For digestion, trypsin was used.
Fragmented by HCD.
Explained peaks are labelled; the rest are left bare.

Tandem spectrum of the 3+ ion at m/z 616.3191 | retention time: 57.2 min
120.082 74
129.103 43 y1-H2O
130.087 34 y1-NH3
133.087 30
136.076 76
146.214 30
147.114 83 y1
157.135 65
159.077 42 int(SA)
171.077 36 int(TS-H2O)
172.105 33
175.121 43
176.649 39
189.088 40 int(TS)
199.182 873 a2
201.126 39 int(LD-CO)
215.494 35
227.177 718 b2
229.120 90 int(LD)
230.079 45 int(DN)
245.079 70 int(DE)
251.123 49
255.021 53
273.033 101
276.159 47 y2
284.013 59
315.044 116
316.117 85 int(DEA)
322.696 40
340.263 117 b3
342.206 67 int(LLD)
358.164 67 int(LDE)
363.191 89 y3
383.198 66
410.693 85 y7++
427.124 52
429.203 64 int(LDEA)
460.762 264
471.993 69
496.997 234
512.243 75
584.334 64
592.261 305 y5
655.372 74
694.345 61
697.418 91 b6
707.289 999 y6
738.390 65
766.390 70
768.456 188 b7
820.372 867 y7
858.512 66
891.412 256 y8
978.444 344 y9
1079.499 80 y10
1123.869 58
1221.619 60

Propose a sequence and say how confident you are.
1. ILLLDEATSALDNDSEK: secure

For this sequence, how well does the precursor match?
Taking 616.3142 as the calculated m/z, the error equals +8.0 ppm.

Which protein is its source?
ATP-binding cassette sub-family B member 5 (ABCB5, Q2M3G0), residues 1176 to 1192.